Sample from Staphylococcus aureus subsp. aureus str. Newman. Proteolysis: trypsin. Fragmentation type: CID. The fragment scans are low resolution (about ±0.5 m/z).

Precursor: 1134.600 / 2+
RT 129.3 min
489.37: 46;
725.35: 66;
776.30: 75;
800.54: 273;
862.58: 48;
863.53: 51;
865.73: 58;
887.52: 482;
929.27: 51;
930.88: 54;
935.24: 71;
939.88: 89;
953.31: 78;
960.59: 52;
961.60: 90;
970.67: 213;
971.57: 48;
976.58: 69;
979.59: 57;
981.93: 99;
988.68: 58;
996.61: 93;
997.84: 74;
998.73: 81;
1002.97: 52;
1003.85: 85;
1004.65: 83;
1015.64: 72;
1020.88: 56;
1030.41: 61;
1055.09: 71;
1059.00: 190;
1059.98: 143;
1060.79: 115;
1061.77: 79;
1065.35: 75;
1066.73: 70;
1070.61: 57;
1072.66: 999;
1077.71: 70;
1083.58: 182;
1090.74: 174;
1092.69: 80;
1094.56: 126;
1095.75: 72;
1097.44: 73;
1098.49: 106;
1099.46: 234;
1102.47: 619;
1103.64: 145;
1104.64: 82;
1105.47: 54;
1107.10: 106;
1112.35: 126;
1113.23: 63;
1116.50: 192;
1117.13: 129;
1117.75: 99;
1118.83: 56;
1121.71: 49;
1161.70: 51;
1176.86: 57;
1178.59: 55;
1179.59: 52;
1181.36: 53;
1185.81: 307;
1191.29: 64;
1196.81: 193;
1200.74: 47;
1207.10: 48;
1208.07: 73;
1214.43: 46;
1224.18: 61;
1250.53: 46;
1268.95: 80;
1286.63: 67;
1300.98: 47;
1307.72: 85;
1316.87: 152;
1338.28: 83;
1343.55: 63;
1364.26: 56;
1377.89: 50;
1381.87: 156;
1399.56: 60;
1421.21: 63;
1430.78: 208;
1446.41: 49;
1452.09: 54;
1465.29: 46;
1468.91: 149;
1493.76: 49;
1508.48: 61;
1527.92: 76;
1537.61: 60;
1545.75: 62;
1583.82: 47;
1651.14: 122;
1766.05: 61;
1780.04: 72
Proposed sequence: YLIIDGYNMIGQSPTLSAIAK [99%]
Modifications: none
Intensity explained: 35%
Source protein: Uncharacterized protein (NWMN_0495, A0A0H3K6F9)
Location: 5-25
Species: Staphylococcus aureus
Observed mass: 2267.185 Da
Ion assignments:
489.37: y5+
800.54: y8+
887.52: y9+
1015.64: y10+
1072.66: y11+
1185.81: y12+
1316.87: y13+
1430.78: y14+
1651.14: y16+
1766.05: y17+
996.61: y19++
1083.58: b9+
1196.81: b10+
1381.87: b12+
1468.91: b13+
1780.04: b16+
998.73: y10-NH3+
1066.73: b9-NH3+
1178.59: b10-H2O+